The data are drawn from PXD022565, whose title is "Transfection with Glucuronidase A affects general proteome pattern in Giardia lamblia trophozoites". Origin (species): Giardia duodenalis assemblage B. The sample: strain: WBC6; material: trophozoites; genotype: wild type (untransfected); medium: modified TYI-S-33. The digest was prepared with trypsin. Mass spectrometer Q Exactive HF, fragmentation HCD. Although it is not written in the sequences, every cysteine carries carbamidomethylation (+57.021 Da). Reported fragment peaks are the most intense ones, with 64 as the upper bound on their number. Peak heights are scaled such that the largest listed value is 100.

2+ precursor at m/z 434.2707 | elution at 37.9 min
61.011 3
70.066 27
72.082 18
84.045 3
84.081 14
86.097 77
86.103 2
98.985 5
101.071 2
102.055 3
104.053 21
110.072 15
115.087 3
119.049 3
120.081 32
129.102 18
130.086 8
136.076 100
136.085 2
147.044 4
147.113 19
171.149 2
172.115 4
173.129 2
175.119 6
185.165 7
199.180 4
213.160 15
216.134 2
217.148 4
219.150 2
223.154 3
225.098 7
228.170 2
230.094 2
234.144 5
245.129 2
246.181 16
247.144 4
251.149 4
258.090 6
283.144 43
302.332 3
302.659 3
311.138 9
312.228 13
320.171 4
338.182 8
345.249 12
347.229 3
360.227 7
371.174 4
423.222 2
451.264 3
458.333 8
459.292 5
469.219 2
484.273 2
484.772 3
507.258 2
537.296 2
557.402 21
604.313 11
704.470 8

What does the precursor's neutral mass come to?
Result 866.527 Da; calc: (m/z − 1.00728) × 2.

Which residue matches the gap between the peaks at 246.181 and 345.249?
That is a gap of 99.068, so it matches valine (V) (residue mass 99.068).

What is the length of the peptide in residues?
Residue count: 7.

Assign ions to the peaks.
147.11 → y1+
246.18 → y2+
345.25 → y3+
458.33 → y4+
557.40 → y5+
704.47 → y6+
311.14 → b2+
129.10 → y1-H2O+
130.09 → y1-NH3+
228.17 → y2-H2O+
283.14 → a2+
185.17 → int VI-CO
213.16 → int VI
219.15 → int FV-CO
247.14 → int FV
312.23 → int VIV
360.23 → int FVI
72.08 → V immonium
84.08 → K-NH3 immonium
86.10 → L/I immonium
120.08 → F immonium
136.08 → Y immonium

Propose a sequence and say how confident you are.
YFVIVVK
Match probability: 0.99
Not ruled out: none
Likely co-fragmented peptide: MLSHLLPCLSK (3+), giving y2+ 234.14, b2+ 245.13, y3+ 347.23, b4+ 469.22, y4+ 507.26, y5+ 604.31